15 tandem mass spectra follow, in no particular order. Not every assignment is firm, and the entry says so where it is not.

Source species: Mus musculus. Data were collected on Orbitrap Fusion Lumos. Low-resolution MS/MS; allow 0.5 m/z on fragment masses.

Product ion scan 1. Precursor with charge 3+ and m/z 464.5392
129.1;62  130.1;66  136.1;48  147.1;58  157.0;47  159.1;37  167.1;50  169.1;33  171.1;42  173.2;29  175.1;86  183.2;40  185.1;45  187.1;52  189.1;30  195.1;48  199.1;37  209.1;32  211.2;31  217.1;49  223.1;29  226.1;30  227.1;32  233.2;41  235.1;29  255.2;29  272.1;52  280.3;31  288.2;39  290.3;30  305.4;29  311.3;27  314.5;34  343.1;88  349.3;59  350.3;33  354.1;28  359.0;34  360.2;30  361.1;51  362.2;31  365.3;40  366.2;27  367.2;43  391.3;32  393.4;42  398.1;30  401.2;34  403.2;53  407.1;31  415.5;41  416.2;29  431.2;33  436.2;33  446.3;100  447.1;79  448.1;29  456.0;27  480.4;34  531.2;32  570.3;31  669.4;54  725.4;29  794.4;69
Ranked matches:
1. TDVSPPS[Phospho]PQMPR [60%]
2. TDVS[Phospho]PPSPQMPR [35%]
The fragments leave the site open.
Peak labels under the best match: 175.1 (y1) | 189.1 (a2) | 217.1 (b2) | 255.2 (y2-17) | 272.1 (y2) | 288.2 (a3) | 398.1 (y6(2+)) | 403.2 (y3 or b4) | 531.2 (y4)

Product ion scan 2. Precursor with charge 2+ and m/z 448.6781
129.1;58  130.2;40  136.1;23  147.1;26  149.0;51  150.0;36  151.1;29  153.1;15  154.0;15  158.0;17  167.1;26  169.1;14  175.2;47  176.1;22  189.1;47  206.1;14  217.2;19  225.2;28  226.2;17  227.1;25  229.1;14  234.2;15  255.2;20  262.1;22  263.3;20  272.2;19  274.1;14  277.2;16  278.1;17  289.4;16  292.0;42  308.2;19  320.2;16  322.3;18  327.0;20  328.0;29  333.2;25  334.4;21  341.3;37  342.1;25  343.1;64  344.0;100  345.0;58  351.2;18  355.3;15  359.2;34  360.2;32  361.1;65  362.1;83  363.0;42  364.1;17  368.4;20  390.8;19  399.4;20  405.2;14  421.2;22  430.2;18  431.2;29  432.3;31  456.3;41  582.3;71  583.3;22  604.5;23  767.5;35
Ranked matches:
1. SEGS[Phospho]PSPR [95%]
Peak labels: 175.2 (y1) | 189.1 (a2) | 217.2 (b2) | 255.2 (y2-17) | 272.2 (y2) | 274.1 (b3) | 343.1 (b4-98) | 359.2 (y3) | 405.2 (y7(2+)) | 456.3 (y4) | 582.3 (y6-98) | 583.3 (y6-98 13C)

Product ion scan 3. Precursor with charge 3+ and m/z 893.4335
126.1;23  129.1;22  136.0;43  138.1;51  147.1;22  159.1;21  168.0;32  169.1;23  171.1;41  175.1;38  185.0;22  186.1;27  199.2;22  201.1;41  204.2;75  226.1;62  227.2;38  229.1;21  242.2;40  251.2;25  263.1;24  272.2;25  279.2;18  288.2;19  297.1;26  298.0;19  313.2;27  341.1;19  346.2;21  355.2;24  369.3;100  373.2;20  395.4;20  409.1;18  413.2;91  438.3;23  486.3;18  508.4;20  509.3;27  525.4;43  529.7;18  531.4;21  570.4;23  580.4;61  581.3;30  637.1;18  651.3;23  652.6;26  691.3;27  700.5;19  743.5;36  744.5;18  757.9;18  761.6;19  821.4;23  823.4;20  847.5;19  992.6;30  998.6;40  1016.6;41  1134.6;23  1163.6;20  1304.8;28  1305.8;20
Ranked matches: not identified

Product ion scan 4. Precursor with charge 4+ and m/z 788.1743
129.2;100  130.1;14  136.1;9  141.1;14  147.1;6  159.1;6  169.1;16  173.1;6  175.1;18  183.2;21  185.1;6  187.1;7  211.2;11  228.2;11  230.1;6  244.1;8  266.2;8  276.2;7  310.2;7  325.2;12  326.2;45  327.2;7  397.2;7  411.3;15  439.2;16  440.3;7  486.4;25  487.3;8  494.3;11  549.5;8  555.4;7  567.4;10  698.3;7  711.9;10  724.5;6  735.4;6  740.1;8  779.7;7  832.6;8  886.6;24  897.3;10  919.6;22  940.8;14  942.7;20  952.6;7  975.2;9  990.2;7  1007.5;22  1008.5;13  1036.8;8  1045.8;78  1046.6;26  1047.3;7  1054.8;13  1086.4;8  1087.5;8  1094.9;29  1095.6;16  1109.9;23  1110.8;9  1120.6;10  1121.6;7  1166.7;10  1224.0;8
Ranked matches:
1. VKPAPLDIKPLSEWEELQAPVRS[Phospho]PITR [95%]
Peak labels: 159.1 (W immonium) | 175.1 (y1) | 211.2 (b2-17) | 228.2 (b2) | 276.2 (y2) | 325.2 (b3) | 486.4 (y4) | 487.3 (y4 13C) | 555.4 (y5-98) | 832.6 (y14-98(2+)) | 886.6 (y22(3+)) | 940.8 (y16-98(2+)) | 942.7 (y24(3+)) | 975.2 (y25(3+)) | 1045.8 (y17(2+) or y18-98(2+)) | 1094.9 (y18(2+)) | 1109.9 (y19-98(2+)) | 1224.0 (y21-98(2+))

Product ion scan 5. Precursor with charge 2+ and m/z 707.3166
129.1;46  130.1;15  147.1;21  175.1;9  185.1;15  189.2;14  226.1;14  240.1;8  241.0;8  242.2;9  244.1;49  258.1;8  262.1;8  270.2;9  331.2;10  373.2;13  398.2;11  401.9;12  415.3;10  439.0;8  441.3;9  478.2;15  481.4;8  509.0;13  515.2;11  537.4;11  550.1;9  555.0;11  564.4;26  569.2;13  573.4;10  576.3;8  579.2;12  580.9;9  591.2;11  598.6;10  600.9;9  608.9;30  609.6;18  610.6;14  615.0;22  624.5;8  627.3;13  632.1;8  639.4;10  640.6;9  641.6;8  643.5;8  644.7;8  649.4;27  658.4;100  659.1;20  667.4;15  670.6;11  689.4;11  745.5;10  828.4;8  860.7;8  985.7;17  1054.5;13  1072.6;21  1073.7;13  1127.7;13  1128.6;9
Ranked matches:
1. STVS[Phospho]VDREESPK [90%]
Peak labels: 129.1 (y1-18) | 147.1 (y1) | 189.2 (b2) | 244.1 (y2) | 270.2 (b3-18) | 331.2 (y3) | 658.4 (prec-98(2+)) | 745.5 (y6) | 1072.6 (b10-98) | 1073.7 (b10-98 13C) | 1127.7 (y10-98) | 1128.6 (y10-98 13C)

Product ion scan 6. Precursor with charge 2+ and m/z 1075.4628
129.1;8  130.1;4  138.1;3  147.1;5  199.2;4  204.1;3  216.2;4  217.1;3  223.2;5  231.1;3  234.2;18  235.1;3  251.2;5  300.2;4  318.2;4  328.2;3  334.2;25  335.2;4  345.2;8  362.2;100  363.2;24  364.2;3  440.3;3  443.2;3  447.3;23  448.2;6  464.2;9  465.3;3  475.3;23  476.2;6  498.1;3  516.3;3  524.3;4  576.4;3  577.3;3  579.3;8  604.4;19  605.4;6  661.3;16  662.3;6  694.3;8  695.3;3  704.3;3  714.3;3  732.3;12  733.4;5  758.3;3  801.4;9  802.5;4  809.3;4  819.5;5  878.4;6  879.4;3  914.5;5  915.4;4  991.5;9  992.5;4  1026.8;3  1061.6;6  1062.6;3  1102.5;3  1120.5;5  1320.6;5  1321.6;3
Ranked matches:
1. [Gln->pyro-Glu]-QLHIEGASLELS[Phospho]DDDTESK [99%]
Peak labels: 129.1 (y1-18) | 147.1 (y1) | 216.2 (y2-18) | 234.2 (y2) | 334.2 (a3) | 345.2 (b3-17 or y3-18) | 362.2 (b3) | 363.2 (y3) | 364.2 (y3 13C) | 447.3 (a4) | 464.2 (y4) | 465.3 (y4 13C) | 475.3 (b4) | 476.2 (b4 13C) | 576.4 (a5) | 579.3 (y5) | 604.4 (b5) | 605.4 (b5 13C) | 661.3 (b6) | 662.3 (b6 13C) | 694.3 (y6) | 695.3 (y6 13C) | 704.3 (a7) | 714.3 (b7-18) | 732.3 (b7) | 733.4 (b7 13C) | 801.4 (b8-18) | 809.3 (y7) | 819.5 (b8) | 878.4 (y8-98) | 879.4 (y8-98 13C) | 991.5 (y9-98) | 992.5 (y9-98 13C) | 1061.6 (b10) | 1062.6 (b10 13C) | 1120.5 (y10-98) | 1320.6 (y12-98) | 1321.6 (y12-98 13C)

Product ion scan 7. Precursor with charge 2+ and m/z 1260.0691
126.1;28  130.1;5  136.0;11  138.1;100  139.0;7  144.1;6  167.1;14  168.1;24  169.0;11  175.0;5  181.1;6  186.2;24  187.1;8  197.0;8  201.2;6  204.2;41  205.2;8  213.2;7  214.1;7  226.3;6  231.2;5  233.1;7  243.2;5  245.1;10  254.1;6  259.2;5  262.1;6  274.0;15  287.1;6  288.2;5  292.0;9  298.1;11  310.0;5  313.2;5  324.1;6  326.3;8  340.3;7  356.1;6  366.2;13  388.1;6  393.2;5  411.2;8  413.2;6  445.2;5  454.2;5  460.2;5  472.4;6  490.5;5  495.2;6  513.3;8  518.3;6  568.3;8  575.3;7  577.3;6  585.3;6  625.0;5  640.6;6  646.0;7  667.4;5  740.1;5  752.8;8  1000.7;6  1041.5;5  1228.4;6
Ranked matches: unassigned

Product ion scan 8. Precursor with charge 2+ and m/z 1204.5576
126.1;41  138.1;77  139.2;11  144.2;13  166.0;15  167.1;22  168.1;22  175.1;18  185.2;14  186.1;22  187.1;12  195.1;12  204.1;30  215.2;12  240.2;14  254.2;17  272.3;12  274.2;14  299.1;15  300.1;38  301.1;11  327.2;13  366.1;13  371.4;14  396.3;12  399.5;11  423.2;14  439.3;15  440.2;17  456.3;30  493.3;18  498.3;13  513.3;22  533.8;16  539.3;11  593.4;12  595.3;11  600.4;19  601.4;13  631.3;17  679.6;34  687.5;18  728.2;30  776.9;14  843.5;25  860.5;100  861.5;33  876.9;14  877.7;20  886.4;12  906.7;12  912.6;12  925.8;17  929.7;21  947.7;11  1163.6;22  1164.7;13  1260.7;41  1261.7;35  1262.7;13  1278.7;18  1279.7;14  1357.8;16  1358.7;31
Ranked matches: not identified

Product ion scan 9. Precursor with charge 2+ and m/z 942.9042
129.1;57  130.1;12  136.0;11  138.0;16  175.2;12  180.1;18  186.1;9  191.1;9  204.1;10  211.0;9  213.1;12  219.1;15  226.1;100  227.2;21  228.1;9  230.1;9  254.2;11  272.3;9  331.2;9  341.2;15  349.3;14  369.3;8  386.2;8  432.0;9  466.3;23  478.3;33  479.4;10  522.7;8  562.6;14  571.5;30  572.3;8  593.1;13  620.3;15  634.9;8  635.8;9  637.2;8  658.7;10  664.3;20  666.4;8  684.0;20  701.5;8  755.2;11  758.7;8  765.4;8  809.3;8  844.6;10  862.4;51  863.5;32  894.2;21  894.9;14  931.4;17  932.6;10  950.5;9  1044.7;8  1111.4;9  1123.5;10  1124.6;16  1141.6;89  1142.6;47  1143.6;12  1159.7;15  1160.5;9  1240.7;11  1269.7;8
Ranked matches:
1. SMSDPKPLS[Phospho]PTADESSR [98%]
Peak labels: 175.2 (y1) | 191.1 (a2) | 219.1 (b2) | 331.2 (y3-18) | 349.3 (y3) | 432.0 (y8(2+)) | 466.3 (y9-98(2+)) | 478.3 (y4) | 479.4 (y4 13C) | 571.5 (y11-98(2+) or y10(2+)) | 620.3 (y11(2+)) | 664.3 (y6) | 765.4 (y7) | 862.4 (y8) | 863.5 (y8 13C) | 894.2 (prec-98(2+)) | 931.4 (y9-98) | 932.6 (y9-98 13C) | 1123.5 (b11-98) | 1141.6 (y11-98) | 1269.7 (y12-98)

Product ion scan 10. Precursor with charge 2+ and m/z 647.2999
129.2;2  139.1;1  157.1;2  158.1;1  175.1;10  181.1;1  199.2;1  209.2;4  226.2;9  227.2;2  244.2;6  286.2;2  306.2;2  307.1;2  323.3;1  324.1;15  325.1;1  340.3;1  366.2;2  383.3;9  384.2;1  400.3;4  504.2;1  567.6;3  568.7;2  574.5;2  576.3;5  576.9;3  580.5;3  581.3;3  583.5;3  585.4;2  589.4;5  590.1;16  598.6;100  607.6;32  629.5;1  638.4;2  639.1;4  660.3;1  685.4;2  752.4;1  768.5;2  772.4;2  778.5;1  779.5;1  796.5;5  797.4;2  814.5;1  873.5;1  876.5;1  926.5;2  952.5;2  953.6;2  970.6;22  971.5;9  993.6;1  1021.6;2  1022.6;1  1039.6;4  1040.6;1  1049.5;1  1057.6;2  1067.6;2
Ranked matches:
1. QPTPSSTPS[Phospho]RR [55%]
2. QPTPSST[Phospho]PSRR [15%]
3. QPTPSS[Phospho]TPSRR [10%]
The fragments leave the site open.
Peak labels under the best match: 157.1 (y1-18) | 175.1 (y1) | 209.2 (b2-17) | 226.2 (b2) | 383.3 (y6-18(2+)) | 400.3 (y3-98) | 580.5 (b6-18) | 583.5 (y10(2+)) | 598.6 (prec-98(2+)) | 685.4 (y6-98) | 772.4 (y7-98) | 796.5 (b8) | 797.4 (b8 13C) | 970.6 (y9-98) | 971.5 (y9-98 13C) | 1021.6 (b10-98) | 1022.6 (b10-98 13C)

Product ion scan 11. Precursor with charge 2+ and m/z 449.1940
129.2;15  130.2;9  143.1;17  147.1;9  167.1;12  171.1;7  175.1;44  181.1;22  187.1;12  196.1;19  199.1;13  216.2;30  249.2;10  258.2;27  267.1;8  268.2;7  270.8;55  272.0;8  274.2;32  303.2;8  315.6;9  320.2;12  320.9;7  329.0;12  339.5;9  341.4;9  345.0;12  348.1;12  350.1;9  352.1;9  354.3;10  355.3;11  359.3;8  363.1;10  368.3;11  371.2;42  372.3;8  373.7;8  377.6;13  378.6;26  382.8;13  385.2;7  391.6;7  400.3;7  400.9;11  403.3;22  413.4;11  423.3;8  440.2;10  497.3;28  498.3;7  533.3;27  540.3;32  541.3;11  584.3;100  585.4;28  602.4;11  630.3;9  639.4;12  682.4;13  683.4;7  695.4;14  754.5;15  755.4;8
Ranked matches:
1. SQSGS[Phospho]PVR [95%]
2. SQS[Phospho]GSPVR [5%]
The fragments leave the site open.
Peak labels under the best match: 175.1 (y1) | 199.1 (b2-17) | 216.2 (b2) | 274.2 (y2) | 303.2 (b3) | 354.3 (y3-17) | 371.2 (y3) | 372.3 (y3 13C) | 497.3 (y5-98) | 498.3 (y5-98 13C) | 584.3 (y6-98) | 585.4 (y6-98 13C) | 682.4 (y6) | 683.4 (y6 13C)

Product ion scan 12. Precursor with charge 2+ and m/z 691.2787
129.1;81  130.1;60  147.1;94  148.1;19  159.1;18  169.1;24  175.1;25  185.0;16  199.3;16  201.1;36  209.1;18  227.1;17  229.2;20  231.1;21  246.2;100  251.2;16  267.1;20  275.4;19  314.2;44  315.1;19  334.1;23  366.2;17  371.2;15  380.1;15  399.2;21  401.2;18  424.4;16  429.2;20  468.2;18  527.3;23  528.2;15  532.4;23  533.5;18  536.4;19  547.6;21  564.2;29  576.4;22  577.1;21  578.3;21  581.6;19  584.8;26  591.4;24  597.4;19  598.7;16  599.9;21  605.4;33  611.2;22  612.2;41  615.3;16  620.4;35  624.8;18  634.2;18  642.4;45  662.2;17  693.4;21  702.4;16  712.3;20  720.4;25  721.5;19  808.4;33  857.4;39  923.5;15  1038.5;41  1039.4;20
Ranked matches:
1. DDT[Phospho]LHETEDVK [99%]
Peak labels: 129.1 (y1-18) | 147.1 (y1) | 229.2 (y2-17) | 231.1 (b2) | 246.2 (y2) | 314.2 (b3-98) | 429.2 (y7(2+)) | 564.2 (b5-98) | 576.4 (y9(2+)) | 591.4 (y5) | 642.4 (prec-98(2+)) | 662.2 (b5) | 693.4 (b6-98) | 720.4 (y6) | 857.4 (y7) | 1038.5 (b9-98) | 1039.4 (b9-98 13C)

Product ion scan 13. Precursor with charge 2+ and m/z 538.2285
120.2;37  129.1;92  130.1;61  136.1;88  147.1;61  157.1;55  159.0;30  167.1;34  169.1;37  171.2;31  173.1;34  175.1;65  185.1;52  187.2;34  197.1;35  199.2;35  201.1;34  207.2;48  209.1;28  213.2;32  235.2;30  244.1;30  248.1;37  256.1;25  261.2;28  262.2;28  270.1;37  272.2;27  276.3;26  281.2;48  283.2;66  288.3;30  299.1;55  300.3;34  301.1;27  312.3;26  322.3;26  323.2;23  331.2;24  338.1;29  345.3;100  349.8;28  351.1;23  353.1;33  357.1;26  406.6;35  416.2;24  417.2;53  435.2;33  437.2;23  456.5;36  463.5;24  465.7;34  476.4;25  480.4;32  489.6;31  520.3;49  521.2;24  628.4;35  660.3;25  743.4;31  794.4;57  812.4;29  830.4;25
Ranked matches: none found

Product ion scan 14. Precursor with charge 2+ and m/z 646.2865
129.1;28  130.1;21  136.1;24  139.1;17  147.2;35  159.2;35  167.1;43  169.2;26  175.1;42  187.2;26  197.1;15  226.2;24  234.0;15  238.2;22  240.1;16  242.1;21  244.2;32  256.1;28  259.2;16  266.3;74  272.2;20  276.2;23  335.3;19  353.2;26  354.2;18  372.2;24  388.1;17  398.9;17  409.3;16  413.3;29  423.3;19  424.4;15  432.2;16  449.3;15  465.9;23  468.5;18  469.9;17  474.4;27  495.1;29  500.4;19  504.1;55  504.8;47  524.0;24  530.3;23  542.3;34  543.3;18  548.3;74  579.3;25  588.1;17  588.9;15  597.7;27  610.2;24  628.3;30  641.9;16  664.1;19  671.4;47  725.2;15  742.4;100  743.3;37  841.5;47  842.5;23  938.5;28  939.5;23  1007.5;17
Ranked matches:
1. SVS[Phospho]PVAEEHTR [99%]
Peak labels: 159.2 (a2) | 169.2 (b2-18) | 175.1 (y1) | 187.2 (b2) | 256.1 (b3-98) | 259.2 (y2-17) | 276.2 (y2) | 353.2 (b4-98) | 354.2 (b3) | 413.3 (y3) | 423.3 (a4) | 469.9 (y8(2+)) | 542.3 (y4) | 671.4 (y5) | 742.4 (y6) | 743.3 (y6 13C) | 841.5 (y7) | 842.5 (y7 13C) | 938.5 (y8) | 1007.5 (y9-98)

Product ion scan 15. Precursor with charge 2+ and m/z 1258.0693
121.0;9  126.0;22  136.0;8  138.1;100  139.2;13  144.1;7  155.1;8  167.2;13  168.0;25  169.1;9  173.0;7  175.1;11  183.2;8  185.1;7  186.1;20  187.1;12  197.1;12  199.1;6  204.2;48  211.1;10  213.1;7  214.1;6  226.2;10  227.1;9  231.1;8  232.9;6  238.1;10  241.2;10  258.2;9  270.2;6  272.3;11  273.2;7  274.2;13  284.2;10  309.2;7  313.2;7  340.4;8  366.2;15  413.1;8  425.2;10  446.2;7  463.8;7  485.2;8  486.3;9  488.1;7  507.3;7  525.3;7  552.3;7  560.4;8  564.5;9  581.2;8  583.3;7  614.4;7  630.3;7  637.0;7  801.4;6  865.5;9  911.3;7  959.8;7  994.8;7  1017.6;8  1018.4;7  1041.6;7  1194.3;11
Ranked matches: no confident match